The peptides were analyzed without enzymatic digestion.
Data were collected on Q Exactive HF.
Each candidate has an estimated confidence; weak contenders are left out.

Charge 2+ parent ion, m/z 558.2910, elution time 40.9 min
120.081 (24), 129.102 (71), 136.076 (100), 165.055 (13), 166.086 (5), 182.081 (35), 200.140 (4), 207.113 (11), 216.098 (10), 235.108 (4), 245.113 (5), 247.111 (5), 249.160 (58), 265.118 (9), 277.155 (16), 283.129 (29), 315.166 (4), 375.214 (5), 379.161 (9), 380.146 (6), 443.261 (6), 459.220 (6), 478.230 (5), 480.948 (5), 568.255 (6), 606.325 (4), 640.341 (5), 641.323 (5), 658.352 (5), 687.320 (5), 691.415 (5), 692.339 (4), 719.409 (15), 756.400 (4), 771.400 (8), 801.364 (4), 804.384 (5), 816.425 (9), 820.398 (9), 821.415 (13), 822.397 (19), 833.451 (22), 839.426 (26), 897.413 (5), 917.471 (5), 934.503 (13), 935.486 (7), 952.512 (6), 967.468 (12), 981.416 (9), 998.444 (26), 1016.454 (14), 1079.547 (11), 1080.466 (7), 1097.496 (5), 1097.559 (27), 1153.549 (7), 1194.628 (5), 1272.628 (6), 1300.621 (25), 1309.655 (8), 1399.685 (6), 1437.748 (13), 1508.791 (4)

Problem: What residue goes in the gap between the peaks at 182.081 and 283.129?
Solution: The spacing comes out at 101.048. That corresponds to threonine (T), residue mass 101.048.

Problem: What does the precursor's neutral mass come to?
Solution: Multiplying (m/z − 1.00728) by 2 gives a neutral mass of 1114.567 Da.

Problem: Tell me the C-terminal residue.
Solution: Tyrosine (Y)

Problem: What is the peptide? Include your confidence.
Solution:
#1 YLKSNLNTY, 99%

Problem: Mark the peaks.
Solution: 136.076 immonium Y; 249.160 a2; 182.081 y1; 283.129 y2; 839.426 y7; 833.451 b7; 822.397 y7-NH3; 277.155 b2; 719.409 b6; 934.503 b8; 821.415 y7-H2O; 216.098 int(NT); 379.161 y3-H2O; 265.118 y2-H2O; 816.425 b7-NH3; 935.486 y8-NH3; 443.261 int(LKSN); 952.512 y8; 380.146 y3-NH3; 917.471 b8-NH3; 691.415 a6; 606.325 b5; 315.166 int(SNL)
Probably co-isolated: YAKDVKFGADARALM[+15.9949], charge 3, m/z 557.96; its peaks: 235.108 b2; 478.230 b4; 692.339 y6; 820.398 y8; 967.468 y9; 1194.628 y11; 1309.655 y12; 1437.748 y13; 1508.791 y14